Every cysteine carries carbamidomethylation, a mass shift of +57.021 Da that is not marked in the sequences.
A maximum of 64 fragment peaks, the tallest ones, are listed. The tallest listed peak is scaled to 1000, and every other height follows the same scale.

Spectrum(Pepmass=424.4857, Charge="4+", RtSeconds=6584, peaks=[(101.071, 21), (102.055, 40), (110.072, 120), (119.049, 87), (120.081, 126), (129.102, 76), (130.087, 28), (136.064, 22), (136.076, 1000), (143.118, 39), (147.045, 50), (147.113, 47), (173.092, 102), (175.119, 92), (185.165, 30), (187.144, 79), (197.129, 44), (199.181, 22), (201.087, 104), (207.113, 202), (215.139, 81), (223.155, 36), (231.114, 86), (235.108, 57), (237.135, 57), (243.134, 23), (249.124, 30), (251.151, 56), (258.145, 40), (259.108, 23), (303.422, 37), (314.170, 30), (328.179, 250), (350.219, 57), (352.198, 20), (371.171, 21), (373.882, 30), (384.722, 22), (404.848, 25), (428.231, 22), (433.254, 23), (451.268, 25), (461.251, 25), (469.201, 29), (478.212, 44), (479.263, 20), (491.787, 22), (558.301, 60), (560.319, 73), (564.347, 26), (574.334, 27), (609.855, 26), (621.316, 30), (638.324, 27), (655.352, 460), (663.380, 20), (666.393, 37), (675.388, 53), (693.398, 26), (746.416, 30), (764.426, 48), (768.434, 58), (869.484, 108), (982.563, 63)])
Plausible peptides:
#1 YAEIVHLTLPD[Dehydrated]GTKR | 60%
#2 YAEIVHLTLPDGT[Dehydrated]KR | 30%
The fragments leave the site open.
From protein: V-type proton ATPase subunit B, brain isoform (ATP6V1B2, P21281)
Taxon: Homo sapiens
Neutral mass: 1693.914 Da
Explained peaks, taking the likeliest candidate:
136.076 Imm-Y
655.352 y6+
328.179 y6++
207.113 a2+
110.072 Imm-H
869.484 y8+
201.087 int AE
173.092 int AE-CO
175.119 y1+
215.139 int LT
187.144 int LT-CO
560.319 y10++
982.563 y9+
558.301 y5+
768.434 y7+
237.135 int VH
235.108 b2+
350.219 int IVH
251.151 int HL
197.129 int LT-H2O
102.055 Imm-E
666.393 y12++
223.155 int HL-CO
314.170 int AEI
373.882 y10+++
638.324 y6-NH3+
609.855 y11++
451.268 int VHLT
243.134 int EI
384.722 y7++
491.787 y9++
352.198 int HLT
479.263 int EIVH

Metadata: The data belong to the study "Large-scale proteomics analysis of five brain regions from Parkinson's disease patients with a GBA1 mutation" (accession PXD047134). Sampled organism(s): Homo sapiens. Non-targeted proteomics of post-mortem brain tissue from Parkinson's disease patients with a GBA1 mutation, idiopathic Parkinson's disease patients and matched controls. The study asks how protein levels and pathways differ between these groups across five brain regions. Experimental condition: material: brain tissue; clinical group: idiopathic Parkinson's disease. Digestion enzyme: trypsin. Instrument = Q Exactive HF; fragmentation = HCD.